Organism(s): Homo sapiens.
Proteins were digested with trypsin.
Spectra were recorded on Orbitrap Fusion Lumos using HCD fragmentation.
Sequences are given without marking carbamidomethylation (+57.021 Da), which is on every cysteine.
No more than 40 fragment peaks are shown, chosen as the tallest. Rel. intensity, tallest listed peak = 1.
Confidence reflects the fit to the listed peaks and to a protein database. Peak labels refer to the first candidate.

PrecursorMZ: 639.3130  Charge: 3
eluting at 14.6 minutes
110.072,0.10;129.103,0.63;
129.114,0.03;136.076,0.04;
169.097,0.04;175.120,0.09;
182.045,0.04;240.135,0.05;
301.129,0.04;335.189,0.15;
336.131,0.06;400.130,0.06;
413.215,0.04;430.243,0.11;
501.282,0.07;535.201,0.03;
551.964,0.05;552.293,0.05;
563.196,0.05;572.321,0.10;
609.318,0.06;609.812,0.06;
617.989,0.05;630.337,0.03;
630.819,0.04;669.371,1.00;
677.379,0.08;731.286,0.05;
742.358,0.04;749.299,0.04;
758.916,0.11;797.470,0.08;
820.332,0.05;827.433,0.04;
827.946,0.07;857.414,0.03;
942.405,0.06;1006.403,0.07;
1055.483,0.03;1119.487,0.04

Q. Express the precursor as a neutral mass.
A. A neutral mass of 1914.917 Da follows from (m/z − 1.00728) × 3.

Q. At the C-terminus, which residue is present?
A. R = arginine.

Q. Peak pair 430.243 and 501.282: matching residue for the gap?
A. Taking the difference yields 71.039, in agreement with alanine (A), residue mass 71.037.

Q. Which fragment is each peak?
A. 175.12 [y1], 430.24 [y4], 501.28 [y5], 572.32 [y6], 669.37 [y7], 335.19 [y7^2], 797.47 [y8], 677.38 [y14^2], 758.92 [y15^2], 827.43 [y16^2], 551.96 [y16^3], 400.13 [b3], 563.20 [b4], 749.30 [b6], 820.33 [b7], 1006.40 [b9], 1119.49 [b10], 413.22 [y4-NH3], 336.13 [b3-CH4SO], 731.29 [b6-H2O], 942.41 [b9-CH4SO], 1055.48 [b10-CH4SO], 535.20 [a4], 617.99 [precursor-CH4SO^3], 169.10 [internal PA], 240.14 [internal PAA], 301.13 [internal HY], 110.07 [imm(H)], 129.11 [imm(R)], 136.08 [imm(Y)], 552.29 [y16^3 isotope]

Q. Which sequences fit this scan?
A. DM[Oxidation]HYSVAEGLKPAAPSAR
P(correct): 0.95
Close rivals: nothing close